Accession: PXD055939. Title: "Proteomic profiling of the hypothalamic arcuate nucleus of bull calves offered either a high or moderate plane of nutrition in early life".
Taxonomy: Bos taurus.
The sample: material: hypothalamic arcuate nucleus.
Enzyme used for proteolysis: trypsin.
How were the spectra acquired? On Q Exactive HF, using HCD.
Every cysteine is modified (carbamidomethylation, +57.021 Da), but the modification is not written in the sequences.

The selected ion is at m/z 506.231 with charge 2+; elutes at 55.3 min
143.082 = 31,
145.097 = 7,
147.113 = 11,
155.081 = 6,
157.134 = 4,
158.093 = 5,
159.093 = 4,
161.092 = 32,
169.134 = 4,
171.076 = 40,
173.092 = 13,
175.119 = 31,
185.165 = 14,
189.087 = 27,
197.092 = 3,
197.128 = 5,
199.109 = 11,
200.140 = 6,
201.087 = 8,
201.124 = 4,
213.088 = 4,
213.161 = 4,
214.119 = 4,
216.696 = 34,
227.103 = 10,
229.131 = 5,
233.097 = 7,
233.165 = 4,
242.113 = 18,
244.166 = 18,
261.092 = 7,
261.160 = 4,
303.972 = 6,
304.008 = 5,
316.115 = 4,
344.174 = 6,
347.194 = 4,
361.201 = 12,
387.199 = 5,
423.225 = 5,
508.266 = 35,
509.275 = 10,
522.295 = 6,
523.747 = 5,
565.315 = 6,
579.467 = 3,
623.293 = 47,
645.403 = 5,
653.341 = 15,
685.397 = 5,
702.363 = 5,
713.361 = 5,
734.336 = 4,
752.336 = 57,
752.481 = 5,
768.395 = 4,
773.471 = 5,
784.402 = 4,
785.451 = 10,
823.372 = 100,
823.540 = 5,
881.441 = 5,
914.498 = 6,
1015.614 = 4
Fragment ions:
175.119  y1
361.201  y2
508.266  y3
623.293  y4
752.336  y5
823.372  y6
189.087  b2
158.093  y1-NH3
344.174  y2-NH3
171.076  b2-H2O
242.113  b3-H2O
161.092  a2
145.097  internal TA-CO
155.081  internal TA-H2O
173.092  internal TA
201.087  internal AE
316.115  internal AED
159.093  immonium W
Call: STAEDFWR (very strong, 99%)
Formula: C45H62N12O15 | Calculated monoisotopic mass: 1010.4458 Da | Bond coverage: 6 of 7 | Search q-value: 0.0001 | Organism: Bos taurus | Order taken from the database: S1-T2